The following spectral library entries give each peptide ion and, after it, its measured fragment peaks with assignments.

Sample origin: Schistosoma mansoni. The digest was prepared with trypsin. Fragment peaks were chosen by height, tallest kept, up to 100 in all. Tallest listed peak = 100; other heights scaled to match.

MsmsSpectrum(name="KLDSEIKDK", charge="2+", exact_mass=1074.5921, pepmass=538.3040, msms=[(79.8745,2),(82.7511,3),(84.0815,100,"immonium K-NH3"),(86.0970,5,"immonium L/I"),(88.9953,2),(91.0548,2),(99.7726,1),(101.1078,5,"a1"),(104.0533,3),(110.0715,5),(112.0874,1),(112.6336,1),(115.0870,5),(119.0495,2),(128.1509,1),(129.1026,84,"y1-H2O"),(130.0866,19,"y1-NH3"),(136.0760,54),(141.1023,10),(143.0817,5),(147.1128,19,"y1"),(169.0972,12),(170.6122,1),(175.1189,2),(197.1654,7),(199.0024,3),(199.0133,3),(214.1185,2),(219.1131,1),(224.1767,1,"b2-H2O"),(225.1600,2,"b2-NH3"),(226.1193,4),(230.1503,5),(233.0920,2),(238.3033,1),(240.5119,1),(242.1866,5,"b2"),(244.1297,2,"y2-H2O"),(244.1658,1),(251.1024,3),(262.1398,11,"y2"),(283.1407,4),(314.0992,2,"DSE-H2O internal"),(329.2202,1,"a3"),(332.1093,5,"DSE internal"),(348.1224,1),(349.1913,1),(351.1946,1,"y6-H2O++"),(357.2130,4,"b3"),(360.1996,4,"y6++"),(372.2243,3,"y3-H2O"),(390.2353,7,"y3"),(404.4925,2),(414.6440,1),(418.7082,1),(420.2296,2),(427.1822,1),(445.1939,6,"LDSE internal"),(456.1734,2),(491.2653,5),(493.2634,1),(503.3181,3,"y4"),(554.2767,2),(558.2784,2),(573.2892,3,"b5"),(591.2449,3),(593.2488,3),(619.2341,4),(651.3329,15),(658.3771,3,"a6"),(663.2780,3),(686.3734,3,"b6"),(688.3185,4),(690.2704,4),(690.3313,4),(708.3539,8),(719.3932,12,"y6"),(748.4321,19),(765.3759,43),(804.3538,3),(806.3558,10),(816.4080,2,"y7-H2O"),(833.4866,3),(834.4202,29,"y7"),(836.4149,28),(847.5012,10),(929.4879,4,"b8"),(933.4661,12),(938.4249,2),(947.5043,26,"y8"),(1110.6139,2)])
P(correct): 99%

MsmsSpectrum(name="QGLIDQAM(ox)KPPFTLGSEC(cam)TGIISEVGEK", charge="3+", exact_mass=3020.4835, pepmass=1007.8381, msms=[(215.1393,2),(216.0987,2),(217.0820,3),(219.0795,2),(223.1080,6),(226.1559,3),(229.1188,2),(231.0977,2),(233.0920,2),(235.1083,5),(251.1030,2),(263.1025,6),(276.1379,4),(282.1446,4,"b3-NH3"),(286.1038,1),(299.1712,22,"b3"),(300.1559,4),(308.1960,2),(315.1298,4,"DQA internal"),(318.1447,7),(320.1243,2),(325.1868,2),(333.1765,12,"y3"),(342.1299,5),(344.1828,2),(367.2336,7),(393.0978,3),(394.2434,2,"b4-H2O"),(395.2289,3,"b4-NH3"),(403.2347,2),(431.1567,2),(432.1906,2,"C(cam)TGI internal"),(432.2447,7,"y4"),(443.2281,2,"PPFT internal"),(457.2047,2),(462.1660,2,"DQAM(ox) internal"),(509.2734,6,"b5-H2O"),(510.2550,3,"b5-NH3"),(515.2571,7),(526.3042,2),(527.2808,3,"b5"),(539.3043,4),(543.3369,4),(561.2870,3,"y5"),(561.3134,2),(570.2901,3),(584.2528,2),(627.3551,2),(648.3193,20,"y6"),(684.4053,1),(708.3685,2,"b7-H2O"),(709.3533,8,"b7-NH3"),(731.3250,1),(740.4041,39),(761.4045,17,"y7"),(796.3347,3),(814.2792,2),(820.4155,2),(828.4338,2),(829.4045,2),(853.4868,4),(854.4481,2),(874.4842,3,"y8"),(924.3924,4),(927.3591,2),(927.4851,5),(931.5151,14,"y9"),(946.4681,4),(955.4961,2),(956.4984,8),(1010.9999,2,"y19++"),(1011.4984,4),(1019.4296,2),(1032.5623,9,"y10"),(1054.5648,3),(1073.5709,4),(1170.6261,100),(1174.5867,2,"y11-H2O"),(1180.5112,7),(1183.6034,3),(1192.5901,13,"y11"),(1224.6143,2),(1248.5955,2),(1283.7131,3),(1314.5721,2),(1321.6226,5,"y12"),(1408.6615,11,"y13"),(1412.7351,4),(1413.7196,2),(1465.6903,22,"y14"),(1513.8015,4),(1572.3787,11),(1578.7700,4,"y15"),(1626.8729,4),(1638.8115,14),(1654.8538,7),(1655.8357,2),(1679.7990,2,"y16"),(2019.9614,9),(2699.9053,2)])
P(correct): 99%

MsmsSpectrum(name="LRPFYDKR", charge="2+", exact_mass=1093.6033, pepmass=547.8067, msms=[(84.0447,19),(84.0809,61,"immonium K-NH3"),(86.0968,100,"immonium L/I"),(88.0397,17,"immonium D"),(102.0549,16),(110.0713,53),(112.0870,11,"immonium R-NH3"),(115.0867,9),(116.0706,5),(129.1021,95),(130.0862,17),(131.1178,16),(133.0430,16),(136.0756,26,"immonium Y"),(141.0656,6),(147.1125,23),(149.0234,14),(156.0765,7),(159.0765,19),(171.0757,5),(173.1035,5),(173.1281,13),(175.1183,73,"y1"),(183.1119,5),(185.1038,5),(186.1234,4),(187.0709,5),(195.0896,5),(197.1284,4),(199.0531,6),(199.0711,10),(201.1227,14),(204.1341,9),(211.1434,7),(217.0810,6),(217.1331,10),(228.1335,5),(239.1533,16),(240.1340,13),(244.1648,13),(245.1274,17),(253.1648,46,"b2-NH3"),(258.1432,5),(259.0916,5),(262.0847,21),(270.1915,15,"b2"),(273.1346,7),(274.1199,5),(286.1854,6,"y2-NH3"),(290.0800,13),(301.1278,3),(302.1487,3),(303.2132,82,"y2"),(305.1836,10),(315.1757,14),(319.1721,7),(358.2104,4),(376.2177,5),(388.2310,3),(407.1678,2),(408.1917,3,"PFY internal"),(411.2442,2),(413.2229,9),(415.2302,3),(419.1224,6),(432.2566,4),(463.2494,14),(499.2601,2),(502.2726,2),(516.2908,9),(523.2161,9,"PFYD internal"),(562.3146,6),(579.3242,5),(581.3021,2,"y4"),(585.3687,7),(597.2676,2),(615.2859,5),(649.3767,2),(658.3671,3),(659.3567,4),(676.3759,70),(691.3566,5),(712.3486,7),(720.4181,8),(728.3748,3,"y5"),(766.4275,3),(774.3537,5),(782.3539,3),(792.4016,38,"b6"),(804.4793,9),(809.4186,3),(820.4070,5),(825.4260,20,"y6"),(852.4599,3),(920.4849,3),(937.4086,4),(980.4310,3),(1077.5830,4),(1094.6139,17,"precursor"),(1097.6196,12)])
P(correct): 95%